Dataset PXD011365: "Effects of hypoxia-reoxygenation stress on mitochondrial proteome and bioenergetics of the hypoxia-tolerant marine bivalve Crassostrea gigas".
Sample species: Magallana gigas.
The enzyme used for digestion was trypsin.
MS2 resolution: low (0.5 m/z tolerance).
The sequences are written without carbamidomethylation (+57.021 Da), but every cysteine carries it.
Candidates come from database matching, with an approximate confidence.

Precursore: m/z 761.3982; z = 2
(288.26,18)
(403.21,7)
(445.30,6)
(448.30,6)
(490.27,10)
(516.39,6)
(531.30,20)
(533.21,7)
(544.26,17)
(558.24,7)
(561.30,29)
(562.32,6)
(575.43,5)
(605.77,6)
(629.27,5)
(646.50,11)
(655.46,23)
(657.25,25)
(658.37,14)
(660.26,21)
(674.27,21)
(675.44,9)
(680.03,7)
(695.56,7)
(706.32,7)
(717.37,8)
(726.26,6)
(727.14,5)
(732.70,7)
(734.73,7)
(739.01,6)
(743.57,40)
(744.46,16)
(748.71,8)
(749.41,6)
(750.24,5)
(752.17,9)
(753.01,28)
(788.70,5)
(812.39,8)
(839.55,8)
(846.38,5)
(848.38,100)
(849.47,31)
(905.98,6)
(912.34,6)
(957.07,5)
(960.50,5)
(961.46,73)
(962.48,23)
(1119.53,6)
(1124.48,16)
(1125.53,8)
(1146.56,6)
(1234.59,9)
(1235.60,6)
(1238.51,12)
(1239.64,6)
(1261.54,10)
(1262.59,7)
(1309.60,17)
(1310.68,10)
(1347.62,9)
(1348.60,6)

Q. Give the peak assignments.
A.
- 288.26: y2
- 403.21: y3
- 531.30: y4
- 533.21: a5
- 544.26: b5-NH3
- 561.30: b5
- 562.32: b5 M+1
- 655.46: y11^2+
- 657.25: b6-NH3
- 658.37: b6-NH3 M+1
- 660.26: y5
- 674.27: b6
- 675.44: b6 M+1
- 752.17: parent-H2O^2+
- 848.38: y7
- 849.47: y7 M+1
- 961.46: y8
- 962.48: y8 M+1
- 1119.53: b10
- 1124.48: y9
- 1125.53: y9 M+1
- 1234.59: b11
- 1235.60: b11 M+1
- 1238.51: y10
- 1239.64: y10 M+1
- 1309.60: y11
- 1310.68: y11 M+1
- 1347.62: b12
- 1348.60: b12 M+1

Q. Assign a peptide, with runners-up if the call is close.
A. IVANYLSTEQDIR (prob. 0.99)